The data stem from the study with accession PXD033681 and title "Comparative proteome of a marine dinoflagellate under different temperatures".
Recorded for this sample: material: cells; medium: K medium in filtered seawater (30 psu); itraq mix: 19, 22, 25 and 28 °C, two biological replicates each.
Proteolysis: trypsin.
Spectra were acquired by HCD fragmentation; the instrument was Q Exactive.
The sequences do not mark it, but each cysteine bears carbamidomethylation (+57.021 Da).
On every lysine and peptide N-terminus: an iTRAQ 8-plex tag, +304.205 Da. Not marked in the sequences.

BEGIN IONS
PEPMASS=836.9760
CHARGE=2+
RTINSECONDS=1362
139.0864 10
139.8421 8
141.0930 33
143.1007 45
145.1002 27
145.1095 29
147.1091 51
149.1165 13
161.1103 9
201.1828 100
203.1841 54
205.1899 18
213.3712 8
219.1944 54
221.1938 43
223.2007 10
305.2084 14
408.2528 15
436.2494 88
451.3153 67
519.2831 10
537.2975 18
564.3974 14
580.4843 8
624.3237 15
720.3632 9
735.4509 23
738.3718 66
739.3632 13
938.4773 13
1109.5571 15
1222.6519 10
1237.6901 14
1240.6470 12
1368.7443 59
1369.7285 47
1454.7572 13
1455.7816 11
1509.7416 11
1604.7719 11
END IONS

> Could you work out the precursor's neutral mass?
1671.937 Da = 2 × (m/z − 1.00728).

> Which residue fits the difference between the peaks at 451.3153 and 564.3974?
A difference of 113.0821 is observed; it matches leucine or isoleucine (L/I), residue mass 113.0841.

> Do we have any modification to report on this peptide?
No, none to report.

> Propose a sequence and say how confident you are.
MTSNVTGNLK
ID confidence: near certain

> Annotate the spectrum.
436.2494 b1
451.3153 y1
738.3718 b4
735.4509 y4
537.2975 b2
624.3237 b3
1109.5571 b8
408.2528 a1
564.3974 y2
305.2084 cleaved tag
1237.6901 y9
938.4773 b6
1222.6519 b9
519.2831 b2-H2O
720.3632 b4-H2O

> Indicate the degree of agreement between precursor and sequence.
Calculated m/z 836.9792 implies an error of -3.9 ppm.

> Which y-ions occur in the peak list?
y1, y2, y4 and y9.

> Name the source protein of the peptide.
Derlin (PCOR1329_LOCUS30210, A0ABN9SK54, Prorocentrum cordatum), residues 171 to 180 (other genes whose proteins hold it: 4).